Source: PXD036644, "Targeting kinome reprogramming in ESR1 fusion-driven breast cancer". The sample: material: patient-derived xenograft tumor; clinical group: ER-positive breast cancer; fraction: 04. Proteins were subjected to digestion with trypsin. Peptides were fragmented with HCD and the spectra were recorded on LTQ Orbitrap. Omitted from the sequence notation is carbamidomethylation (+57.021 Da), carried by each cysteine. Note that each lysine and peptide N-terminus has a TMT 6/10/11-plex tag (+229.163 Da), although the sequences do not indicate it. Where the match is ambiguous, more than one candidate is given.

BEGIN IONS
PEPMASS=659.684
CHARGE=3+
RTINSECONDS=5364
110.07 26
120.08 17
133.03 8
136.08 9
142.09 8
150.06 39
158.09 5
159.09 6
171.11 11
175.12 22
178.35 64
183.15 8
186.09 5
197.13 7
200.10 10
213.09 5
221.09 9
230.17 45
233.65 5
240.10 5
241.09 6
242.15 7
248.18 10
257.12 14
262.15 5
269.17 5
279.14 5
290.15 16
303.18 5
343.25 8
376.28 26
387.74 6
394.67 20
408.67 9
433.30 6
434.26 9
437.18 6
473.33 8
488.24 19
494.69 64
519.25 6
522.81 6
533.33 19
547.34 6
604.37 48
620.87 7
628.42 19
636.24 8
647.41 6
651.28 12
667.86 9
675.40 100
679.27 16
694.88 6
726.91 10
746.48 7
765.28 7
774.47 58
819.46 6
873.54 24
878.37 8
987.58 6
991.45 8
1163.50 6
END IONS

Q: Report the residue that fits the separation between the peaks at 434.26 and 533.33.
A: Gap of 99.07 observed, consistent with residue mass 99.07 for valine (V).

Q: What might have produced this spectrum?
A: GFVAAVVNGSAQGAQIGAM
Estimated probability: 99%

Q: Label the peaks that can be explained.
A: immonium F 120.08 | y1 150.06 | y2 221.09 | intact tag 230.17 | int. VAA 242.15 | int. AQG 257.12 | b2 434.26 | b3 533.33 | b4 604.37 | a5 647.41 | b5 675.40 | a6 746.48 | b6 774.47 | b7 873.54 | b8 987.58

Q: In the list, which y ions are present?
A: y1 and y2.

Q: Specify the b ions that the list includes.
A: b2, b3, b4, b5, b6, b7 and b8.